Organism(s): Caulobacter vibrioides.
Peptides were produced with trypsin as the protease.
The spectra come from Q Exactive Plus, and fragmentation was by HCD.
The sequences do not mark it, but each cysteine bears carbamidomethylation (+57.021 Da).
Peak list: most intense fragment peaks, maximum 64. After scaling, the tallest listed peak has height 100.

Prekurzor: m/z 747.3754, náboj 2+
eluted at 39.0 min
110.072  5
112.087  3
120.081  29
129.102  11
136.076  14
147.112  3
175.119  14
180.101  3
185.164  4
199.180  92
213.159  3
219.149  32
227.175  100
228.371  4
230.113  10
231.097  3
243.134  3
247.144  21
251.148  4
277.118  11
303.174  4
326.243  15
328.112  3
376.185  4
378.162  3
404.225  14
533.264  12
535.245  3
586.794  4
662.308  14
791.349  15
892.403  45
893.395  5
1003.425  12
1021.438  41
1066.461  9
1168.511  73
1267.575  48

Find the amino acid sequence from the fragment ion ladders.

At charge 2+, a precursor m/z of 747.3754 gives a neutral mass of 1492.736 Da.

y ladder, read from the C-terminal end, beginning with water plus a proton (19.018):
y1 175.119: +156.101 = R
y 303.174: +128.055 = a gap that may be Q, or A + G (this step gives no order)
y 404.225: +101.051 = T
y 533.264: +129.039 = E
y 662.308: +129.044 = E
y 791.349: +129.041 = E
y 892.403: +101.054 = T
y 1021.438: +129.035 = E
y 1168.511: +147.073 = F
y 1267.575: +99.064 = V
From: last y ion; to: whole peptide (MH+); difference: 226.17 = maybe L/I + L/I

Reading the b ions from the N-terminus, with a proton (1.007) as the start:
b2 227.175: +226.168 = maybe L/I + L/I
b3 326.243: +99.068 = V

That gives {226.168}VFETEEET{128.055}R; these steps do not settle the rest.

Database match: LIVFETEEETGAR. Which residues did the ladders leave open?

LI accounts for the 226.168 gap (calc. 226.168).
GA accounts for the 128.055 gap (calc. 128.059).
The peptide's calculated mass is 1492.741 Da.

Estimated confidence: near certain, 99%
Fragment assignments:
immonium R-NH3 112.087
immonium F 120.081
y1 175.119
int IV-CO 185.164
a2 199.180
int IV 213.159
int VF-CO 219.149
b2 227.175
int TGA 230.113
int ET 231.097
int VF 247.144
int FE 277.118
y3 303.174
b3 326.243
int VFE 376.185
int FET 378.162
y4 404.225
y5 533.264
y6 662.308
y7 791.349
y8 892.403
y9-H2O 1003.425
y9 1021.438
y10 1168.511
y11 1267.575